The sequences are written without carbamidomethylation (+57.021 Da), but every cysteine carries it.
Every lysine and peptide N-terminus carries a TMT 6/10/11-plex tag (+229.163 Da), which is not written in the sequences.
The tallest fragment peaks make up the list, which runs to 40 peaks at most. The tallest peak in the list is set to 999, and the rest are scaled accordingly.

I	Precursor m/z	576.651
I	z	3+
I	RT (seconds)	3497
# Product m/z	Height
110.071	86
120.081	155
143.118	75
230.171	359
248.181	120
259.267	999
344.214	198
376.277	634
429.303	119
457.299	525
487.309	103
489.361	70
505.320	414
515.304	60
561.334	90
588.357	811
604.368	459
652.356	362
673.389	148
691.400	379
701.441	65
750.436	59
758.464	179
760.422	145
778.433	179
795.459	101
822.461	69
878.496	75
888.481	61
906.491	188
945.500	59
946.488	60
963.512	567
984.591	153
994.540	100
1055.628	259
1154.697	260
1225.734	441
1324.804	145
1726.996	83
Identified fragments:
* 376.277 = y1 +K
* 505.320 = y2 +E
* 652.356 = y3 +M(+15.99)
* 822.461 = y5 +GI
* 344.214 = b1 +N
* 457.299 = b2 +L
* 604.368 = b3 +F
* 691.400 = b4 +S
* 778.433 = b5 +S
* 906.491 = b6 +Q
* 963.512 = b7 +G
* 487.309 = y2-H2O
* 588.357 = y3-CH4SO
* 701.441 = y4-CH4SO
* 758.464 = y5-CH4SO
* 673.389 = b4-H2O
* 760.422 = b5-H2O
* 888.481 = b6-H2O
* 945.500 = b7-H2O
* 946.488 = b7-NH3
* 429.303 = a2
* 750.436 = a5
* 878.496 = a6
* 120.081 = Imm-F
* 230.171 = tag ion
Candidate sequences:
* NLFSSQGIM(+15.99)EK | very strong, 99%
Mods: oxidation on M9
Elemental formula: C70[13C]8H128N16[15N]2O23S
Monoisotopic mass: 1726.9330 Da
Explained intensity: 68%
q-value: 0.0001
Protein: Small ribosomal subunit protein bS16 (rpsP, P21474)
Protein positions: 72-82
Protein's organism: Bacillus subtilis
Precursor neutral mass: 1726.931 Da
Stretches of unproven order: none

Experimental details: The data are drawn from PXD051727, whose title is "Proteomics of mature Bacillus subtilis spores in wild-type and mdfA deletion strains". Organism: Bacillus subtilis PY79. Experimental condition: strain: PY79; material: mature spores; extract: high pH reversed-phase peptide fraction; fraction: 6. The proteins were cleaved with trypsin. Instrument used: Orbitrap Fusion.